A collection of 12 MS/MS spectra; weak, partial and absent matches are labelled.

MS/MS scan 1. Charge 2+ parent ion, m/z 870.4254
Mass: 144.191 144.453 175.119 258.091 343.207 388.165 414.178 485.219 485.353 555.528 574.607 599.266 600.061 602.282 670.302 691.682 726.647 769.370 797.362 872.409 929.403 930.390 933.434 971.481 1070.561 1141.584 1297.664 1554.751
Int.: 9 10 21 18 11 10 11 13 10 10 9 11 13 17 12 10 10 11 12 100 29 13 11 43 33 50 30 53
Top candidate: ANPC[Carbamidomethyl]GVAVVPEDEGGIR
Confidence in the match: fairly confident
Formula: C72H118N22O26S
Precursor error: +3.1 ppm
Backbone bonds with an ion: 7 of 16
Peaks accounted for: 175.119: y1; 258.091: PC[Carbamidomethyl] internal; 388.165: C[Carbamidomethyl]GVA internal; 414.178: PC[Carbamidomethyl]GV internal; 485.219: PC[Carbamidomethyl]GVA internal; 599.266: b6; 670.302: b7; 769.370: b8; 872.409: y8; 971.481: y9; 1070.561: y10; 1141.584: y11; 1297.664: y13; 1554.751: y15

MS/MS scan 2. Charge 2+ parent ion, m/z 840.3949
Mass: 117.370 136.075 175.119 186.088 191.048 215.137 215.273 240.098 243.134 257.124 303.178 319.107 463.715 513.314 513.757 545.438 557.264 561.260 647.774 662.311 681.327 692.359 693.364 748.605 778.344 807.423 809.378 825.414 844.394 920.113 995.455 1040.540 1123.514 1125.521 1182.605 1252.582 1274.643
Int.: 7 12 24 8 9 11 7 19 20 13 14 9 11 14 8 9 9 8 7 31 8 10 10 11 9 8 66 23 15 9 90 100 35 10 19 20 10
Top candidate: LEGQQQWFTEEQR selected as M+1
Confidence in the match: confident
Formula: C73H107N21O25
Backbone bonds with an ion: 8 of 12
Peaks accounted for: 175.119: y1; 186.088: GQ internal; 215.137: a2; 243.134: b2; 257.124: QQ internal; 303.178: y2; 561.260: y4; 662.311: y5; 809.378: y6; 995.455: y7; 1123.514: y8

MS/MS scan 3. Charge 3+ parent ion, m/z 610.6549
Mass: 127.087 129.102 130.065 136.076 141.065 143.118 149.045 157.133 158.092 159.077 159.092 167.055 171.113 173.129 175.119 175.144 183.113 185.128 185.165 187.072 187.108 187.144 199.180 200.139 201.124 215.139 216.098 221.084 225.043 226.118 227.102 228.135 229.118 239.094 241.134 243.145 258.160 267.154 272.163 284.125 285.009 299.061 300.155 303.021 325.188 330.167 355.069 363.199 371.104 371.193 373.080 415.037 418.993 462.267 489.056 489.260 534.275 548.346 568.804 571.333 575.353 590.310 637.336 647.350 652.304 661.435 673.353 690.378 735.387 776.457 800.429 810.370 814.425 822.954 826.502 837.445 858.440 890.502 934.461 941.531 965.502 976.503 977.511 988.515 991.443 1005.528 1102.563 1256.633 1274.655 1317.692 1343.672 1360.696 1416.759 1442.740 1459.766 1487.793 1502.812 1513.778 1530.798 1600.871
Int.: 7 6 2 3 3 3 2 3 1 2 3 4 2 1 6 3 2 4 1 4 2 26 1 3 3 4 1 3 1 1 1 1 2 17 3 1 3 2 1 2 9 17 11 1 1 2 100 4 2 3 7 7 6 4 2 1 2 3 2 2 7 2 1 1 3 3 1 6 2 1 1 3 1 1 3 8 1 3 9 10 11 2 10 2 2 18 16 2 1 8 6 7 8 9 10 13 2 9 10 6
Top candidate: ADLAVSK[Carbamyl]HQFDIVSTR
Confidence in the match: fairly confident
Formula: C79H128N24O26
Precursor error: -0.2 ppm
Backbone bonds with an ion: 13 of 15
Peaks accounted for: 158.092: y1-NH3; 159.077: a2; 175.119: y1; 187.072: b2; 272.163: a3; 300.155: b3; 363.199: y3; 371.193: b4; 462.267: y4; 575.353: y5; 637.336: y10++; 673.353: y6-NH3; 690.378: y6; 837.445: y7; 965.502: y8; 1102.563: y9; 1256.633: y10-NH3; 1343.672: y11-NH3; 1360.696: y11; 1442.740: y12-NH3; 1459.766: y12; 1513.778: y13-NH3; 1530.798: y13

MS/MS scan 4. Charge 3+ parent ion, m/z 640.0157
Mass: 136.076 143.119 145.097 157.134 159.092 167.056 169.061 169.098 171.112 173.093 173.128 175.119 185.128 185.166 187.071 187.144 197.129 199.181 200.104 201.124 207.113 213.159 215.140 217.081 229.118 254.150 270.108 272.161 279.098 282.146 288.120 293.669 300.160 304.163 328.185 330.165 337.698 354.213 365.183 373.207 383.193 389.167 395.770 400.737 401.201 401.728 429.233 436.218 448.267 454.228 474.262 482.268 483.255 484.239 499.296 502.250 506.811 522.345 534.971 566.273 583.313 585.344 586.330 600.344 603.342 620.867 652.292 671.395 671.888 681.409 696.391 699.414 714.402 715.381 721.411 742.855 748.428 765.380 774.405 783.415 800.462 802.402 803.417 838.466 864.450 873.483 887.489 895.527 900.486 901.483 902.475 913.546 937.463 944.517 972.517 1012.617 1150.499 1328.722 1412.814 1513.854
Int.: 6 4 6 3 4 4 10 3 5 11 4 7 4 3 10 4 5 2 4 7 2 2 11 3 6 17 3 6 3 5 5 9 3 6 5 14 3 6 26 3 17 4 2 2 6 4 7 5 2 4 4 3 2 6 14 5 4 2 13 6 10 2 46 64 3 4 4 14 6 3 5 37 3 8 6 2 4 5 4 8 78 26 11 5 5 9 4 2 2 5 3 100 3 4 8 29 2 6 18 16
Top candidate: FSIAALAQAAAVSEPTVNR selected as M+2
Confidence in the match: fairly confident
Formula: C84H138N24O27
Backbone bonds with an ion: 8 of 18
Peaks accounted for: 175.119: y1; 207.113: a2; 293.669: y5++; 585.344: b6-H2O; 586.330: y5; 603.342: b6; 715.381: y6; 802.402: y7; 873.483: b9; 901.483: y8; 944.517: b10; 972.517: y9

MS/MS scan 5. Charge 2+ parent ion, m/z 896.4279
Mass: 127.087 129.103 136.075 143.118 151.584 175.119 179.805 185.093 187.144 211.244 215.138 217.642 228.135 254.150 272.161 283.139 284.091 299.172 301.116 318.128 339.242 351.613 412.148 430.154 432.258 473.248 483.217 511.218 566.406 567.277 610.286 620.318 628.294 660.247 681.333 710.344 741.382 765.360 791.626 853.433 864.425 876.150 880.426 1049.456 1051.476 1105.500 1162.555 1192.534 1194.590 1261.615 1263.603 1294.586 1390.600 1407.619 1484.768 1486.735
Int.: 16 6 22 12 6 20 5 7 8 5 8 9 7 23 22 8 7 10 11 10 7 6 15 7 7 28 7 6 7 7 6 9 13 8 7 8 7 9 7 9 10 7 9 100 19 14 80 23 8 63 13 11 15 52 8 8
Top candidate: EGDQVVIGNEEFPSNR selected as M+2
Confidence in the match: fairly confident
Formula: C75H116N22O29
Backbone bonds with an ion: 7 of 15
Peaks accounted for: 175.119: y1; 185.093: PS internal; 228.135: QV internal; 284.091: b3-H2O; 301.116: GDQ internal; 412.148: b4-H2O; 430.154: b4; 473.248: y4; 511.218: b5-H2O; 610.286: b6-H2O; 620.318: y5; 628.294: b6; 741.382: b7; 1049.456: y9; 1162.555: y10; 1261.615: y11

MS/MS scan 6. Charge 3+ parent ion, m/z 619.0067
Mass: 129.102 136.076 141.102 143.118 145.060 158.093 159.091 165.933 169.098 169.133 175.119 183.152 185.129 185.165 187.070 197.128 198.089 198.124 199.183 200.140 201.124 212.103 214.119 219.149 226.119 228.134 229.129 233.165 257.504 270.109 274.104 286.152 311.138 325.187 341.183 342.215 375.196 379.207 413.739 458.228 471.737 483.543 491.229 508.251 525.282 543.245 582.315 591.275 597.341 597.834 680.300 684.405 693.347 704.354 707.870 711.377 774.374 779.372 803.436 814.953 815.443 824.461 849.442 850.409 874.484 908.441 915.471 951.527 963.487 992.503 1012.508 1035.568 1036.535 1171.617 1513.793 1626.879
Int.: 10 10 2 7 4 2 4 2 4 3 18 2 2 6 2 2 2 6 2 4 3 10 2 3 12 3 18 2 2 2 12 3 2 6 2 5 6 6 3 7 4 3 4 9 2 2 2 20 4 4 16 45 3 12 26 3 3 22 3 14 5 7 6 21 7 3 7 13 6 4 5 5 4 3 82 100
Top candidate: GK[Carbamyl]LVSRPVGDVLSEAER
Confidence in the match: tentative
Close rivals: [Carbamyl]-GKLVSRPVGDVLSEAER (doubtful)
Peaks accounted for for the leading candidate: 158.093: y1-NH3; 169.133: PV-CO internal; 175.119: y1; 197.128: PV internal; 201.124: LS internal; 212.103: b2-NH3; 229.129: b2; 286.152: y2-H2O; 325.187: b3-NH3; 342.215: b3; 375.196: y3; 591.275: y5; 684.405: b6; 704.354: y6; 707.870: y13++; 803.436: y7; 1035.568: b10-NH3; 1171.617: y11; 1513.793: y14; 1626.879: y15

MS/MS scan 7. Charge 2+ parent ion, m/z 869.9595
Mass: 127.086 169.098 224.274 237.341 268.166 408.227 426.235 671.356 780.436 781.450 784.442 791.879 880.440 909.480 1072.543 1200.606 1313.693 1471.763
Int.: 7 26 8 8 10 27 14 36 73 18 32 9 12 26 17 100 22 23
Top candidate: PAVGTIGAYEPPSGPGLR
Confidence in the match: fairly confident
Formula: C78H123N21O24
Precursor error: -0.3 ppm
Backbone bonds with an ion: 7 of 17
Peaks accounted for: 169.098: b2; 268.166: b3; 408.227: b5-H2O; 426.235: b5; 780.436: y8; 909.480: y9; 1072.543: y10; 1200.606: y12; 1313.693: y13; 1471.763: y15

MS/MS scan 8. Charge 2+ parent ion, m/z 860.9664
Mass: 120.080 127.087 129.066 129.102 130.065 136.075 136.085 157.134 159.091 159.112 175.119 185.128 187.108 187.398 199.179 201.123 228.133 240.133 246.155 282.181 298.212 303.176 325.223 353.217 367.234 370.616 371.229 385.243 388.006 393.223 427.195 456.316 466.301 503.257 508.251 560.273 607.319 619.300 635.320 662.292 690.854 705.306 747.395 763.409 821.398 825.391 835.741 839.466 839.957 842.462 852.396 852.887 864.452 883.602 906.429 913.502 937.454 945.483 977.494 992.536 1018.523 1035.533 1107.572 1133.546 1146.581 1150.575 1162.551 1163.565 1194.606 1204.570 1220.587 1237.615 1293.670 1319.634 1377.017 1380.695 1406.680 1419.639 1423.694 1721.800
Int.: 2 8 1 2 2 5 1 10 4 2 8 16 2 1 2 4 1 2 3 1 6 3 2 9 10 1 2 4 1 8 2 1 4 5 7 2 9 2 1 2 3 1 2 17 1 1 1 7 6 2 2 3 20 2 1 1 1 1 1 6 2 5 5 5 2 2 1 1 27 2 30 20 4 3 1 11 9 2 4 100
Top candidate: not identified

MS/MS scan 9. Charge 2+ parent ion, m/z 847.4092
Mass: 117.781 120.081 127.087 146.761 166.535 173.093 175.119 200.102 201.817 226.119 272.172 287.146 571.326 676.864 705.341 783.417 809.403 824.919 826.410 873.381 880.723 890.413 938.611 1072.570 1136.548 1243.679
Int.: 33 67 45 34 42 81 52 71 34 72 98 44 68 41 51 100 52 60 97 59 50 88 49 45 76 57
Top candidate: ATAQWFVGM[Oxidation]DK[Carbamyl]QPR
Confidence in the match: fairly confident
Formula: C74H112N22O22S
Precursor error: -0.2 ppm
Backbone bonds with an ion: 7 of 13
Peaks accounted for: 120.081: imm F; 173.093: b2; 175.119: y1; 200.102: AQ internal; 226.119: b3-H2O; 272.172: y2; 571.326: y4; 705.341: b6; 826.410: y7-CH4SO; 873.381: y7-NH3; 890.413: y7; 1136.548: y9

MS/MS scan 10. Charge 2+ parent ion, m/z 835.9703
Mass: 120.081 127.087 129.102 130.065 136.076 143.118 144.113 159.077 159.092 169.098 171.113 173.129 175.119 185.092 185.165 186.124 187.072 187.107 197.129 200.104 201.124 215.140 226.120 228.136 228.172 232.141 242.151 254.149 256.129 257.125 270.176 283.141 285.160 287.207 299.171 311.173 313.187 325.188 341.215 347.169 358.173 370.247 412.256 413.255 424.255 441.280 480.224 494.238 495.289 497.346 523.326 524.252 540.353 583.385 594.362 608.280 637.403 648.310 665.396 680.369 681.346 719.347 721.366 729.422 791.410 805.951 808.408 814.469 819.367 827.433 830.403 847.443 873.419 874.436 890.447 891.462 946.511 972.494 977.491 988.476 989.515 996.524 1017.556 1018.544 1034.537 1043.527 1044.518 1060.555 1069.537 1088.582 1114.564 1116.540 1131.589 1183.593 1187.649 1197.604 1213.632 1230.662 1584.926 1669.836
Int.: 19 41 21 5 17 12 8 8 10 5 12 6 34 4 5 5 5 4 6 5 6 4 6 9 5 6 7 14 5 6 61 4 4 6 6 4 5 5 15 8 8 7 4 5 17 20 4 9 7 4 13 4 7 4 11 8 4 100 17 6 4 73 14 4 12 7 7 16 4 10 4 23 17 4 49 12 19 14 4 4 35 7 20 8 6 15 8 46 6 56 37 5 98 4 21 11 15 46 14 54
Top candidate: unassigned

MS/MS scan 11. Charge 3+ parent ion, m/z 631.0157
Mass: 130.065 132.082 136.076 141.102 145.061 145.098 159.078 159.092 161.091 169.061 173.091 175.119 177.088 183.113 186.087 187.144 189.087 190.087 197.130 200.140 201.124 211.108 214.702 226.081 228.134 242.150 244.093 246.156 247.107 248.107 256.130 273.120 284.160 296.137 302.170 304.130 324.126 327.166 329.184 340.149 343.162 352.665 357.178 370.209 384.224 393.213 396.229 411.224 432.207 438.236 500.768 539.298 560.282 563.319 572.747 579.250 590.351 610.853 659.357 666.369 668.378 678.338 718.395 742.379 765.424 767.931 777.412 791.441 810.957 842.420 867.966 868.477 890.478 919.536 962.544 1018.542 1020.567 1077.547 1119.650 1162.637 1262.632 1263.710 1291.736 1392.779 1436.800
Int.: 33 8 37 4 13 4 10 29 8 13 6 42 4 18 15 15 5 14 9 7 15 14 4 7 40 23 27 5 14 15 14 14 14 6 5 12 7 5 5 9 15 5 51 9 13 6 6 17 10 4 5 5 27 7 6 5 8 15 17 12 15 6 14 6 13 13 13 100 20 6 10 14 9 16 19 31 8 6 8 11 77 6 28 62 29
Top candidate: no peptide assigned

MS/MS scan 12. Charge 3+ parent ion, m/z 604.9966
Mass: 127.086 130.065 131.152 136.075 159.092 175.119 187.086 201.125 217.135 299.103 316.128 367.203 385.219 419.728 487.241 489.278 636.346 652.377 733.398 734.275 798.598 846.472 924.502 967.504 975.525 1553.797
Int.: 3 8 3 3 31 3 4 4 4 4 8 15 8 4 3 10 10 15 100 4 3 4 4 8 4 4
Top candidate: [Carbamyl]-VKNPGLWELPFGVSAR
Confidence in the match: leaning
Close rivals: VK[Carbamyl]NPGLWELPFGVSAR (doubtful)
Peaks accounted for for the leading candidate: 127.086: b2-H2O++; 159.092: imm W; 175.119: y1; 316.128: WE internal; 367.203: y7++; 385.219: b3; 419.728: b7++; 489.278: y5; 636.346: y6; 652.377: b6; 733.398: y7; 967.504: b8; 975.525: y9

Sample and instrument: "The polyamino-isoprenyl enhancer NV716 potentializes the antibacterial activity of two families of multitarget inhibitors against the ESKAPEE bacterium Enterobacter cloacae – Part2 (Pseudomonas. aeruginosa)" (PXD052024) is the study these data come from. The sample was obtained from Pseudomonas aeruginosa BWHPSA046. Target proteins of the cyclophostin/cyclipostin analog inhibitor probe CyC32yne were captured from a total lysate of Pseudomonas aeruginosa PAO1 by click-chemistry activity-based protein profiling. Probe-treated lysate was compared with a DMSO control lysate by label-free proteomics. Proteins were subjected to digestion with trypsin. Measured on Q Exactive Plus. The peak lists were processed by MaxQuant, which moves fragments of known charge to their 1+ m/z.